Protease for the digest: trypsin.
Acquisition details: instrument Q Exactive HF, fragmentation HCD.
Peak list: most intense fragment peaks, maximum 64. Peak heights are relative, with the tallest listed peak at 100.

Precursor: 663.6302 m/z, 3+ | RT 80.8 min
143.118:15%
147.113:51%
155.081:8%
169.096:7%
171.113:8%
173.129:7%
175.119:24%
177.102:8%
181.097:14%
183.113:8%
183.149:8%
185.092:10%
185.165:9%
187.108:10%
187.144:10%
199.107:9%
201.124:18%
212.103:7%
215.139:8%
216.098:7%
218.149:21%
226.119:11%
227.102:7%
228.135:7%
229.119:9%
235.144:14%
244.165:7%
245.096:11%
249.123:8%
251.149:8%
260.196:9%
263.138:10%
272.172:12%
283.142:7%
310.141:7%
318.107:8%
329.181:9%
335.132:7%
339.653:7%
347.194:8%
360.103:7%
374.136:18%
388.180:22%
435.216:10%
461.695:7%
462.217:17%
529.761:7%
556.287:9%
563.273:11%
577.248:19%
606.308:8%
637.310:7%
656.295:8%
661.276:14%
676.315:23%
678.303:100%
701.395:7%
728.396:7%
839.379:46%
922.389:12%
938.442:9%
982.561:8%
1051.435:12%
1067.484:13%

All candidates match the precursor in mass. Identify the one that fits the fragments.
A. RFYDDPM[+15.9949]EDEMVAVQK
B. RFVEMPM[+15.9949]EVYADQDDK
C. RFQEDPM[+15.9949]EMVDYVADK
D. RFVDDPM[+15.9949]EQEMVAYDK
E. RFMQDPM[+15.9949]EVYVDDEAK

E, namely RFMQDPM[+15.9949]EVYVDDEAK. Matched fragment ions of the b and y series: 1 for A, 1 for B, 2 for C, 1 for D and 18 for E.

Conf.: 0.99
Marked peaks: y1 (147.113); y2-NH3 (201.124); y2 (218.149); int EV (229.119); int VY-CO (235.144); int PM[+15.9949] (245.096); int VY (263.138); y3-H2O (329.181); b5²⁺ (339.653); y3 (347.194); int DDE (360.103); int PM[+15.9949]E (374.136); b6²⁺ (388.180); b3 (435.216); b7²⁺ (461.695); y4 (462.217); b4 (563.273); y5 (577.248); y11²⁺ (656.295); b5-NH3 (661.276); y6 (676.315); b5 (678.303); y7 (839.379); b7 (922.389); y8 (938.442); b8 (1051.435); y9 (1067.484)